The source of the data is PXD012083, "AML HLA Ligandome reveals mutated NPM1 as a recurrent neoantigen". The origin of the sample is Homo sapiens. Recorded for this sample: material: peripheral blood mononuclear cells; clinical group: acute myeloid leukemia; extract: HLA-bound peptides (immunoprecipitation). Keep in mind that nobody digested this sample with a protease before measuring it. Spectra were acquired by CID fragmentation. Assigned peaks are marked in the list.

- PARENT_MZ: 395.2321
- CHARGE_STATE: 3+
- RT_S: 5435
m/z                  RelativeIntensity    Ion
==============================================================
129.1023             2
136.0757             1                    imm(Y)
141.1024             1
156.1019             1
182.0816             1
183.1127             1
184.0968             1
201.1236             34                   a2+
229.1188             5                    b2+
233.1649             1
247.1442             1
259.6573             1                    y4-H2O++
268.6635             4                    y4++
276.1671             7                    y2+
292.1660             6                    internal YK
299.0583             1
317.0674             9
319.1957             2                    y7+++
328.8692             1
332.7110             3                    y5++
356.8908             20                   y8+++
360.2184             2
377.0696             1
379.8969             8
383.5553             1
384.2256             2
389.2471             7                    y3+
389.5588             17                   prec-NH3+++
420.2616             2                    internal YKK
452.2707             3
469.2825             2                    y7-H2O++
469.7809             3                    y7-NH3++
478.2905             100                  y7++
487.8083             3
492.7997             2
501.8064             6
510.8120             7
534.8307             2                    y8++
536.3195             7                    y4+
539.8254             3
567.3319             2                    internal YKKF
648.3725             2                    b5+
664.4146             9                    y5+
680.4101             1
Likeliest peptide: DIYKKFLTR (99%)
Mods: none; Calculated mass: 1182.6761 Da; Error: -1.4 ppm; Matched intensity: 79%; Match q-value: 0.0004; From protein: Phosphatidylinositol-binding clathrin assembly protein (PICALM, Q13492); Residues: 235-243; Organism: Homo sapiens; Precursor neutral mass: 1182.674 Da; Order not shown by the fragments: Y3-K4, T8-R9